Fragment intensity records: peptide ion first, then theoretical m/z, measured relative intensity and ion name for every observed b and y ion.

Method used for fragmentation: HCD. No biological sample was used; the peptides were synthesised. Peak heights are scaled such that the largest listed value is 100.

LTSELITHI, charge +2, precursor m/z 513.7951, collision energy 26
1) [913.4989] 30 [y8]
2) [895.4883] 4 [b8]
3) [812.4512] 100 [y7]
4) [758.4294] 1 [b7]
5) [725.4192] 13 [y6]
6) [657.3818] 1 [b6]
7) [596.3766] 24 [y5]
8) [544.2977] 5 [b5]
9) [483.2926] 22 [y4]
10) [457.2531] 6 [y8++]
11) [448.2478] 4 [b8++]
12) [431.2137] 7 [b4]
13) [406.7292] 4 [y7++]
14) [370.2085] 22 [y3]
15) [363.2133] 1 [y6++]
16) [302.1711] 1 [b3]
17) [298.6920] 1 [y5++]
18) [269.1608] 16 [y2]
19) [242.1499] 1 [y4++]
20) [215.1390] 51 [b2]
21) [132.1019] 2 [y1]

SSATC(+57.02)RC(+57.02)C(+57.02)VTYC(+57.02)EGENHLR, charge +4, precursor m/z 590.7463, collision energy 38
1) [1278.5531] 8 [y10]
2) [1177.5055] 29 [y9]
3) [1014.4421] 82 [y8]
4) [854.4115] 76 [y7]
5) [725.3689] 100 [y6]
6) [668.3475] 16 [y5]
7) [589.2564] 6 [y9++]
8) [539.3049] 37 [y4]
9) [507.7247] 30 [y8++]
10) [425.2619] 23 [y3]
11) [363.1881] 16 [y6++]
12) [288.2030] 23 [y2]
13) [213.1346] 4 [y3++]
14) [175.1190] 42 [y1]
15) [175.0713] 39 [b2]

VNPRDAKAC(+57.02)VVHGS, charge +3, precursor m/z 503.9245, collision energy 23
1) [781.4315] 6 [b7]
2) [729.3348] 10 [y7]
3) [705.8489] 7 [y13++]
4) [674.3511] 32 [b12++]
5) [658.2977] 7 [y6]
6) [653.3365] 4 [b6]
7) [648.8275] 44 [y12++]
8) [605.8217] 16 [b11++]
9) [582.2994] 55 [b5]
10) [556.2875] 4 [b10++]
11) [506.7533] 5 [b9++]
12) [464.7371] 100 [y9++]
13) [429.2185] 3 [y8++]
14) [426.7379] 9 [b8++]
15) [399.1987] 4 [y4]
16) [391.2194] 4 [b7++]
17) [365.1711] 7 [y7++]
18) [329.6525] 2 [y6++]
19) [300.1302] 12 [y3]
20) [214.1186] 13 [b2]
21) [163.0713] 11 [y2]
22) [106.0499] 3 [y1]

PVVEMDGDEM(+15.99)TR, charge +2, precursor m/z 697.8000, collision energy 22
1) [1297.5399] 4 [y11]
2) [1220.4810] 1 [b11]
3) [1198.4714] 86 [y10]
4) [1119.4333] 2 [b10]
5) [1099.4031] 55 [y9]
6) [972.3979] 3 [b9]
7) [970.3605] 50 [y8]
8) [843.3553] 9 [b8]
9) [839.3199] 54 [y7]
10) [728.3284] 3 [b7]
11) [724.2930] 46 [y6]
12) [671.3069] 34 [b6]
13) [667.2715] 7 [y5]
14) [649.2736] 6 [y11++]
15) [599.7394] 24 [y10++]
16) [556.2800] 28 [b5]
17) [552.2446] 15 [y4]
18) [550.2051] 1 [y9++]
19) [485.6839] 3 [y8++]
20) [425.2395] 52 [b4]
21) [423.2020] 6 [y3]
22) [296.1969] 58 [b3]
23) [276.1666] 5 [y2]
24) [197.1284] 100 [b2]
25) [175.1190] 4 [y1]

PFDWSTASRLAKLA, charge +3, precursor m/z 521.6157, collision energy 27
1) [737.3961] 8 [b13++]
2) [733.3936] 66 [y13++]
3) [680.8541] 21 [b12++]
4) [659.8593] 100 [y12++]
5) [616.8066] 6 [b11++]
6) [602.3458] 25 [y11++]
7) [581.2880] 6 [b10++]
8) [509.3062] 17 [y10++]
9) [465.7902] 6 [y9++]
10) [360.1554] 21 [b3]
11) [331.2340] 6 [y3]
12) [245.1284] 23 [b2]
13) [203.1390] 23 [y2]

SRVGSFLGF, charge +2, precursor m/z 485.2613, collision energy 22
1) [804.4363] 57 [b8]
2) [747.4148] 100 [b7]
3) [726.3821] 2 [y7]
4) [634.3307] 27 [b6]
5) [570.2922] 1 [y5]
6) [487.2623] 3 [b5]
7) [483.2602] 1 [y4]
8) [402.7218] 8 [b8++]
9) [400.2303] 1 [b4]
10) [374.2110] 4 [b7++]
11) [343.2088] 1 [b3]
12) [336.1918] 8 [y3]
13) [317.6690] 1 [b6++]
14) [244.1404] 2 [b2]
15) [223.1077] 78 [y2]
16) [166.0863] 43 [y1]

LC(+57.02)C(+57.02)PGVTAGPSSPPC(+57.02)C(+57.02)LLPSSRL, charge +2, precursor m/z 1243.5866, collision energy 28
1) [1955.9678] 1 [y19]
2) [1927.8533] 1 [b18]
3) [1814.7693] 2 [b17]
4) [1799.8778] 25 [y17]
5) [1698.8302] 16 [y16]
6) [1627.7931] 39 [y15]
7) [1570.7716] 24 [y14]
8) [1473.7189] 2 [y13]
9) [1386.6868] 11 [y12]
10) [1299.6548] 67 [y11]
11) [1202.6021] 10 [y10]
12) [1187.5183] 7 [b12]
13) [1107.0292] 7 [y21++]
14) [1105.5493] 3 [y9]
15) [1100.4863] 2 [b11]
16) [1027.0139] 33 [y20++]
17) [978.4875] 1 [y19++]
18) [945.5186] 4 [y8]
19) [916.4016] 7 [b9]
20) [859.3801] 8 [b8]
21) [814.4001] 2 [y15++]
22) [788.3430] 6 [b7]
23) [785.4880] 4 [y7]
24) [737.3630] 1 [y13++]
25) [687.2953] 18 [b6]
26) [672.4039] 16 [y6]
27) [650.3311] 5 [y11++]
28) [588.2269] 7 [b5]
29) [559.3198] 100 [y5]
30) [462.2671] 4 [y4]
31) [434.1526] 19 [b3]
32) [375.2350] 3 [y3]
33) [288.2030] 3 [y2]
34) [274.1220] 12 [b2]